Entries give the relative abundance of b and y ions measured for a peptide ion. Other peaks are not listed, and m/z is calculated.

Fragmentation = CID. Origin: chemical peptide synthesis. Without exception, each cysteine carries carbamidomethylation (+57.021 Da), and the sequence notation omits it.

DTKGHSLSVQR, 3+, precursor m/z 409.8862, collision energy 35
<pre>
m/z = 489.278; abundance = 1.00; id = y4,
m/z = 506.288; abundance = 0.38; id = y9 2+,
m/z = 313.648; abundance = 0.21; id = b6 2+,
m/z = 370.190; abundance = 0.18; id = b7 2+,
m/z = 442.241; abundance = 0.17; id = y8 2+,
m/z = 539.257; abundance = 0.16; id = b5,
m/z = 602.362; abundance = 0.15; id = y5,
m/z = 303.178; abundance = 0.13; id = y2,
m/z = 402.198; abundance = 0.12; id = b4,
m/z = 402.246; abundance = 0.12; id = y3,
m/z = 270.132; abundance = 0.11; id = b5 2+,
m/z = 217.082; abundance = 0.10; id = b2,
m/z = 173.092; abundance = 0.09; id = b3 2+,
m/z = 556.812; abundance = 0.06; id = y10 2+,
m/z = 345.177; abundance = 0.06; id = b3,
m/z = 345.201; abundance = 0.06; id = y6 2+,
m/z = 689.394; abundance = 0.06; id = y6,
m/z = 626.289; abundance = 0.06; id = b6,
m/z = 175.119; abundance = 0.05; id = y1,
m/z = 527.270; abundance = 0.04; id = b10 2+,
m/z = 463.241; abundance = 0.03; id = b9 2+,
m/z = 301.685; abundance = 0.03; id = y5 2+,
m/z = 739.373; abundance = 0.01; id = b7,
m/z = 245.143; abundance = 0.01; id = y4 2+,
m/z = 413.706; abundance = 0.01; id = b8 2+,
m/z = 413.730; abundance = 0.01; id = y7 2+,
m/z = 826.405; abundance = 0.01; id = b8,
m/z = 826.453; abundance = 0.01; id = y7,
m/z = 883.474; abundance = 0.01; id = y8,
m/z = 925.474; abundance = 0.01; id = b9
</pre>

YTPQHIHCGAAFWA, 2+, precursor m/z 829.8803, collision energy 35
<pre>
m/z = 785.356; abundance = 1.00; id = b13 2+,
m/z = 697.825; abundance = 0.85; id = y12 2+,
m/z = 692.317; abundance = 0.60; id = b12 2+,
m/z = 1236.558; abundance = 0.16; id = b11,
m/z = 618.783; abundance = 0.15; id = b11 2+,
m/z = 1383.626; abundance = 0.14; id = b12,
m/z = 919.388; abundance = 0.13; id = y8,
m/z = 1165.521; abundance = 0.10; id = b10,
m/z = 782.329; abundance = 0.09; id = y7,
m/z = 1169.531; abundance = 0.08; id = y10,
m/z = 740.373; abundance = 0.08; id = b6,
m/z = 877.432; abundance = 0.08; id = b7,
m/z = 1394.642; abundance = 0.06; id = y12,
m/z = 1032.472; abundance = 0.05; id = y9,
m/z = 1037.462; abundance = 0.04; id = b8,
m/z = 276.134; abundance = 0.04; id = y2,
m/z = 748.349; abundance = 0.04; id = y13 2+,
m/z = 423.203; abundance = 0.03; id = y3,
m/z = 627.289; abundance = 0.03; id = b5,
m/z = 583.264; abundance = 0.02; id = b10 2+,
m/z = 1094.484; abundance = 0.02; id = b9,
m/z = 622.298; abundance = 0.02; id = y6,
m/z = 494.240; abundance = 0.01; id = y4,
m/z = 1297.589; abundance = 0.01; id = y11,
m/z = 585.269; abundance = 0.01; id = y10 2+,
m/z = 490.230; abundance = 0.01; id = b4,
m/z = 547.745; abundance = 0.01; id = b9 2+,
m/z = 565.277; abundance = 0.01; id = y5,
m/z = 265.118; abundance = 0.01; id = b2,
m/z = 649.298; abundance = 0.01; id = y11 2+,
m/z = 460.198; abundance = 0.01; id = y8 2+,
m/z = 439.219; abundance = 0.01; id = b7 2+,
m/z = 362.171; abundance = 0.01; id = b3
</pre>

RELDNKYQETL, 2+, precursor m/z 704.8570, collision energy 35
<pre>
m/z = 514.262; abundance = 1.00; id = b4,
m/z = 895.452; abundance = 0.44; id = y7,
m/z = 639.310; abundance = 0.40; id = b10 2+,
m/z = 588.786; abundance = 0.38; id = b9 2+,
m/z = 756.400; abundance = 0.36; id = b6,
m/z = 628.305; abundance = 0.24; id = b5,
m/z = 1047.522; abundance = 0.23; id = b8,
m/z = 919.463; abundance = 0.17; id = b7,
m/z = 399.235; abundance = 0.10; id = b3,
m/z = 524.265; abundance = 0.10; id = b8 2+,
m/z = 490.251; abundance = 0.08; id = y4,
m/z = 653.314; abundance = 0.07; id = y5,
m/z = 286.151; abundance = 0.06; id = b2,
m/z = 781.409; abundance = 0.06; id = y6,
m/z = 1176.564; abundance = 0.04; id = b9,
m/z = 562.285; abundance = 0.03; id = y9 2+,
m/z = 460.235; abundance = 0.03; id = b7 2+,
m/z = 233.150; abundance = 0.03; id = y2,
m/z = 378.704; abundance = 0.03; id = b6 2+,
m/z = 1010.479; abundance = 0.02; id = y8,
m/z = 362.192; abundance = 0.02; id = y3,
m/z = 1123.563; abundance = 0.01; id = y9,
m/z = 1252.606; abundance = 0.01; id = y10,
m/z = 626.806; abundance = 0.01; id = y10 2+,
m/z = 448.230; abundance = 0.01; id = y7 2+,
m/z = 391.208; abundance = 0.01; id = y6 2+,
m/z = 1277.612; abundance = 0.01; id = b10
</pre>

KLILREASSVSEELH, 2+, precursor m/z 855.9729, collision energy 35
<pre>
m/z = 1555.869; abundance = 1.00; id = b14,
m/z = 778.438; abundance = 0.88; id = b14 2+,
m/z = 721.896; abundance = 0.54; id = b13 2+,
m/z = 1442.785; abundance = 0.46; id = b13,
m/z = 1097.668; abundance = 0.46; id = b10,
m/z = 824.535; abundance = 0.45; id = b7,
m/z = 614.278; abundance = 0.32; id = y5,
m/z = 1313.742; abundance = 0.24; id = b12,
m/z = 713.346; abundance = 0.20; id = y6,
m/z = 887.411; abundance = 0.14; id = y8,
m/z = 791.925; abundance = 0.13; id = y14 2+,
m/z = 800.378; abundance = 0.13; id = y7,
m/z = 735.383; abundance = 0.11; id = y13 2+,
m/z = 269.161; abundance = 0.10; id = y2,
m/z = 753.498; abundance = 0.09; id = b6,
m/z = 657.375; abundance = 0.09; id = b12 2+,
m/z = 911.567; abundance = 0.09; id = b8,
m/z = 624.456; abundance = 0.08; id = b5,
m/z = 398.203; abundance = 0.07; id = y3,
m/z = 958.448; abundance = 0.07; id = y9,
m/z = 998.599; abundance = 0.07; id = b9,
m/z = 1184.700; abundance = 0.07; id = b11,
m/z = 1087.490; abundance = 0.06; id = y10,
m/z = 527.246; abundance = 0.06; id = y4,
m/z = 549.338; abundance = 0.04; id = b10 2+,
m/z = 1356.675; abundance = 0.04; id = y12,
m/z = 678.841; abundance = 0.04; id = y12 2+,
m/z = 1243.591; abundance = 0.04; id = y11,
m/z = 592.854; abundance = 0.03; id = b11 2+,
m/z = 468.354; abundance = 0.03; id = b4,
m/z = 1469.759; abundance = 0.02; id = y13,
m/z = 355.270; abundance = 0.02; id = b3,
m/z = 444.209; abundance = 0.01; id = y8 2+,
m/z = 622.299; abundance = 0.01; id = y11 2+,
m/z = 456.287; abundance = 0.01; id = b8 2+,
m/z = 499.803; abundance = 0.01; id = b9 2+,
m/z = 544.249; abundance = 0.01; id = y10 2+,
m/z = 1582.844; abundance = 0.01; id = y14
</pre>

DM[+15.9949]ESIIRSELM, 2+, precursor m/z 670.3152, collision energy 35
<pre>
m/z = 595.790; abundance = 1.00; id = b10 2+,
m/z = 539.248; abundance = 0.89; id = b9 2+,
m/z = 539.284; abundance = 0.89; id = y9 2+,
m/z = 1077.488; abundance = 0.58; id = b9,
m/z = 1077.561; abundance = 0.58; id = y9,
m/z = 861.413; abundance = 0.46; id = b7,
m/z = 861.486; abundance = 0.46; id = y7,
m/z = 635.318; abundance = 0.44; id = y5,
m/z = 748.402; abundance = 0.36; id = y6,
m/z = 263.070; abundance = 0.23; id = b2,
m/z = 263.142; abundance = 0.23; id = y2,
m/z = 1190.572; abundance = 0.20; id = b10,
m/z = 948.445; abundance = 0.13; id = b8,
m/z = 948.518; abundance = 0.13; id = y8,
m/z = 705.312; abundance = 0.13; id = b6,
m/z = 592.228; abundance = 0.11; id = b5,
m/z = 431.210; abundance = 0.11; id = b7 2+,
m/z = 431.247; abundance = 0.11; id = y7 2+,
m/z = 392.112; abundance = 0.11; id = b3,
m/z = 392.185; abundance = 0.11; id = y3,
m/z = 479.144; abundance = 0.11; id = b4,
m/z = 479.217; abundance = 0.11; id = y4,
m/z = 474.726; abundance = 0.04; id = b8 2+,
m/z = 474.763; abundance = 0.04; id = y8 2+,
m/z = 318.163; abundance = 0.01; id = y5 2+,
m/z = 1224.596; abundance = 0.01; id = y10
</pre>

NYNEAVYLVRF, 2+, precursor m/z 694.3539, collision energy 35
<pre>
m/z = 611.814; abundance = 1.00; id = b10 2+,
m/z = 322.187; abundance = 0.43; id = y2,
m/z = 1066.520; abundance = 0.27; id = b9,
m/z = 534.340; abundance = 0.24; id = y4,
m/z = 1110.594; abundance = 0.21; id = y9,
m/z = 867.509; abundance = 0.20; id = y7,
m/z = 796.472; abundance = 0.19; id = y6,
m/z = 421.256; abundance = 0.19; id = y3,
m/z = 521.199; abundance = 0.12; id = b4,
m/z = 278.114; abundance = 0.11; id = b2,
m/z = 996.551; abundance = 0.10; id = y8,
m/z = 592.236; abundance = 0.10; id = b5,
m/z = 854.368; abundance = 0.09; id = b7,
m/z = 967.452; abundance = 0.08; id = b8,
m/z = 637.332; abundance = 0.03; id = y10 2+,
m/z = 392.156; abundance = 0.03; id = b3,
m/z = 697.403; abundance = 0.02; id = y5,
m/z = 1222.621; abundance = 0.01; id = b10,
m/z = 555.801; abundance = 0.01; id = y9 2+,
m/z = 434.258; abundance = 0.01; id = y7 2+,
m/z = 398.739; abundance = 0.01; id = y6 2+,
m/z = 349.205; abundance = 0.01; id = y5 2+,
m/z = 1273.658; abundance = 0.01; id = y10
</pre>

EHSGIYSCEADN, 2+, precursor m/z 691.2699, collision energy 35
<pre>
m/z = 625.243; abundance = 1.00; id = b11 2+,
m/z = 1134.452; abundance = 0.35; id = b10,
m/z = 524.246; abundance = 0.32; id = b5,
m/z = 858.293; abundance = 0.31; id = y7,
m/z = 1063.415; abundance = 0.25; id = b9,
m/z = 1249.479; abundance = 0.25; id = b11,
m/z = 608.198; abundance = 0.20; id = y5,
m/z = 248.088; abundance = 0.17; id = y2,
m/z = 774.342; abundance = 0.14; id = b7,
m/z = 934.372; abundance = 0.14; id = b8,
m/z = 448.167; abundance = 0.13; id = y4,
m/z = 567.730; abundance = 0.11; id = b10 2+,
m/z = 319.125; abundance = 0.09; id = y3,
m/z = 532.211; abundance = 0.06; id = b9 2+,
m/z = 1115.431; abundance = 0.04; id = y10,
m/z = 267.109; abundance = 0.03; id = b2,
m/z = 971.378; abundance = 0.02; id = y8,
m/z = 626.749; abundance = 0.01; id = y11 2+,
m/z = 411.162; abundance = 0.01; id = b4,
m/z = 354.141; abundance = 0.01; id = b3,
m/z = 1028.399; abundance = 0.01; id = y9,
m/z = 695.230; abundance = 0.01; id = y6,
m/z = 687.310; abundance = 0.01; id = b6,
m/z = 387.674; abundance = 0.01; id = b7 2+
</pre>

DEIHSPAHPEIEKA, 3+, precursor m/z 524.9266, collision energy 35
<pre>
m/z = 444.204; abundance = 1.00; id = b8 2+,
m/z = 343.690; abundance = 0.97; id = y6 2+,
m/z = 686.372; abundance = 0.80; id = y6,
m/z = 679.305; abundance = 0.68; id = b6,
m/z = 608.309; abundance = 0.61; id = y11 2+,
m/z = 678.315; abundance = 0.55; id = b12 2+,
m/z = 539.780; abundance = 0.55; id = y10 2+,
m/z = 495.220; abundance = 0.50; id = b4,
m/z = 496.264; abundance = 0.42; id = y9 2+,
m/z = 245.077; abundance = 0.39; id = b2,
m/z = 887.401; abundance = 0.39; id = b8,
m/z = 742.362; abundance = 0.31; id = b13 2+,
m/z = 750.342; abundance = 0.25; id = b7,
m/z = 664.852; abundance = 0.24; id = y12 2+,
m/z = 557.252; abundance = 0.18; id = b10 2+,
m/z = 613.794; abundance = 0.18; id = b11 2+,
m/z = 582.252; abundance = 0.17; id = b5,
m/z = 460.277; abundance = 0.16; id = y4,
m/z = 991.521; abundance = 0.14; id = y9,
m/z = 412.219; abundance = 0.12; id = y7 2+,
m/z = 492.730; abundance = 0.10; id = b9 2+,
m/z = 218.150; abundance = 0.10; id = y2,
m/z = 589.319; abundance = 0.08; id = y5,
m/z = 340.156; abundance = 0.07; id = b6 2+,
m/z = 358.161; abundance = 0.07; id = b3,
m/z = 447.738; abundance = 0.05; id = y8 2+,
m/z = 823.431; abundance = 0.04; id = y7,
m/z = 347.193; abundance = 0.04; id = y3,
m/z = 1078.553; abundance = 0.03; id = y10,
m/z = 375.674; abundance = 0.02; id = b7 2+,
m/z = 729.373; abundance = 0.01; id = y13 2+,
m/z = 894.468; abundance = 0.01; id = y8,
m/z = 248.114; abundance = 0.01; id = b4 2+,
m/z = 295.163; abundance = 0.01; id = y5 2+,
m/z = 1113.496; abundance = 0.01; id = b10,
m/z = 1226.580; abundance = 0.01; id = b11,
m/z = 1355.623; abundance = 0.01; id = b12,
m/z = 174.100; abundance = 0.01; id = y3 2+,
m/z = 984.453; abundance = 0.01; id = b9
</pre>